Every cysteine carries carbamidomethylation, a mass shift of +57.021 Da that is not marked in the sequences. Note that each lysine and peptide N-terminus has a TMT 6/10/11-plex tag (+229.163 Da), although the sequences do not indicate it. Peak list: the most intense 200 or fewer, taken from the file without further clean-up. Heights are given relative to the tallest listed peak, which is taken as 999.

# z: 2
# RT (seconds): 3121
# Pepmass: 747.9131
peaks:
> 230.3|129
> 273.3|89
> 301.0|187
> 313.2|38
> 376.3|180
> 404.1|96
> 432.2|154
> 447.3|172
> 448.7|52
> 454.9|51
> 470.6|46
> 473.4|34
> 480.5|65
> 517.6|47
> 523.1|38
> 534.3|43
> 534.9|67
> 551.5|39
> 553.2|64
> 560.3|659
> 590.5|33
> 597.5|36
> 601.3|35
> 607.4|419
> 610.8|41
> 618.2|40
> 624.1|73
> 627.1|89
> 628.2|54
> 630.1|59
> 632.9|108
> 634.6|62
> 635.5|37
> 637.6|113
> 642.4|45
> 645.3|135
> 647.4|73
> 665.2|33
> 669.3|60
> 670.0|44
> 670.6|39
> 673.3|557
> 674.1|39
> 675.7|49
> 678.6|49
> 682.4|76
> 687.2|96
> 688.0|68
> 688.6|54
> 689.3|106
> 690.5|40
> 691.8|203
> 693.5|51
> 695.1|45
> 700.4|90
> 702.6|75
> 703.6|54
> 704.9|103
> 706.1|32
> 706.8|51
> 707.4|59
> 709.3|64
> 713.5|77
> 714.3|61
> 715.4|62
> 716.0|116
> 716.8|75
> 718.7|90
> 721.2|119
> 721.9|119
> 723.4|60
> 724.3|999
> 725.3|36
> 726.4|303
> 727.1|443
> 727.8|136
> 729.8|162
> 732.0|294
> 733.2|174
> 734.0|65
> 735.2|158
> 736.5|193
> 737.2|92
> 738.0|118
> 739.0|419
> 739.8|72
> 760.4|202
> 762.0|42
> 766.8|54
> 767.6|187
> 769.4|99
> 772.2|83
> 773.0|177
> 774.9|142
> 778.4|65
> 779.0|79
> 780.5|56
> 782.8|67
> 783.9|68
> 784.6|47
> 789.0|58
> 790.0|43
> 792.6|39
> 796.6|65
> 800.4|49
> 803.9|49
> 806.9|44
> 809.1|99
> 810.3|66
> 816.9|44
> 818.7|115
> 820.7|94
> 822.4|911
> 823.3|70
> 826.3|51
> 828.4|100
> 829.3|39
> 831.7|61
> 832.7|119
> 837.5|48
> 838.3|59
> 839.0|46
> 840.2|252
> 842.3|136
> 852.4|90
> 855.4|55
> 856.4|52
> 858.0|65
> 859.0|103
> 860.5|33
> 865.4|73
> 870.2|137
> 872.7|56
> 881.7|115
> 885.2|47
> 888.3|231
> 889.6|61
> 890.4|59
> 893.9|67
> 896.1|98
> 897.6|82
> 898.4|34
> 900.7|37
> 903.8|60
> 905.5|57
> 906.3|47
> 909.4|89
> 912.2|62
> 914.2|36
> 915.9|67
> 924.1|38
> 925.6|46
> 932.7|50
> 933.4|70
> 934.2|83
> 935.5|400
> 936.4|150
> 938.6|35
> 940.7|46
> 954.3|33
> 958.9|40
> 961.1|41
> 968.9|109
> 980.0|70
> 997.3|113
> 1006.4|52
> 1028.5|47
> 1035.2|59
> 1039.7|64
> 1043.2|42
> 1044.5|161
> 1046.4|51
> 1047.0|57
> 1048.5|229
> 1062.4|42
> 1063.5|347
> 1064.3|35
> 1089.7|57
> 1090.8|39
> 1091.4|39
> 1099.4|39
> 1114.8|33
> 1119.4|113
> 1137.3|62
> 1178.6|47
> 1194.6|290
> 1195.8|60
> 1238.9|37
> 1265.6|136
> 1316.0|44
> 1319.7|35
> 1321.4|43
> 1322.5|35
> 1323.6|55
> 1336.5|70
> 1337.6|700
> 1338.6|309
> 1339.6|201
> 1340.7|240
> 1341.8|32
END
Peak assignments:
m/z 273.3: a1
m/z 301.0: b1
m/z 376.3: y1
m/z 432.2: b2
m/z 447.3: y2
m/z 560.3: b3
m/z 607.4: y3
m/z 645.3: a4
m/z 673.3: b4
m/z 674.1: b4 isotope
m/z 735.2: y4
m/z 739.0: prec-H2O²⁺
m/z 760.4: b5
m/z 822.4: y5
m/z 823.3: y5 isotope
m/z 935.5: y6
m/z 936.4: y6 isotope
m/z 1048.5: b7
m/z 1063.5: y7
m/z 1119.4: b8
m/z 1194.6: y8
m/z 1195.8: y8 isotope
Proposed sequence: AMQLSQCAK - very strong
Theoretical neutral mass: 1493.8100 Da | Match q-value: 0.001 | Measured neutral mass: 1493.812 Da | Termini: one end was not made by the enzyme

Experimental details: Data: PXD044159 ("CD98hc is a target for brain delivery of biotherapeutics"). Origin (species): Homo sapiens. The enzyme used for digestion was trypsin. Run on Orbitrap Fusion, fragmented with CID. MS2 resolution: low (0.5 m/z tolerance).